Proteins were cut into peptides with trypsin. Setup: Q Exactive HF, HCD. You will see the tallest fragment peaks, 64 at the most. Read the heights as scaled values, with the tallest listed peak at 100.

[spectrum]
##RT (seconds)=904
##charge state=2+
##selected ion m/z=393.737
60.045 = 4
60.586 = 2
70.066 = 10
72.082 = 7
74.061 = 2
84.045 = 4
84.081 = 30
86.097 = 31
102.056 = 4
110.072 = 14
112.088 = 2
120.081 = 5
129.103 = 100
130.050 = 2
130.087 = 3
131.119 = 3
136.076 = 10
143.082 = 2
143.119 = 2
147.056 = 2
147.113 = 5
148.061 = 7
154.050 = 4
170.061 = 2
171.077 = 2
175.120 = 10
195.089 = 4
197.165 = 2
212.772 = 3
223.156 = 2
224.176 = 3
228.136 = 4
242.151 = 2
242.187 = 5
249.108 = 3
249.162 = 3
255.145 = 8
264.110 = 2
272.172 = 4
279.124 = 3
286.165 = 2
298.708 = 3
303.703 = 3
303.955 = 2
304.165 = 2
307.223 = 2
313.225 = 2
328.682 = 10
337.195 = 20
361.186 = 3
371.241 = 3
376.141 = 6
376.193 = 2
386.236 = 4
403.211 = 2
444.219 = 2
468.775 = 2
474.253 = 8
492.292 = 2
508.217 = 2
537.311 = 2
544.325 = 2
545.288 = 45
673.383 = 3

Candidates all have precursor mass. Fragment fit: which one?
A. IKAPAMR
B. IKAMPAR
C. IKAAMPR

C (IKAAMPR).

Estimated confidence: 0.99
Assignments:
545.288,y5+
86.097,imm(L/I)
84.081,imm(K-NH3)
337.195,y6++
175.120,y1+
70.066,imm(P)
328.682,y6-NH3++
474.253,y4+
255.145,y2-NH3+
242.187,b2+
272.172,y2+
673.383,y6+
224.176,b2-H2O+
403.211,y3+
313.225,b3+
112.088,imm(R-NH3)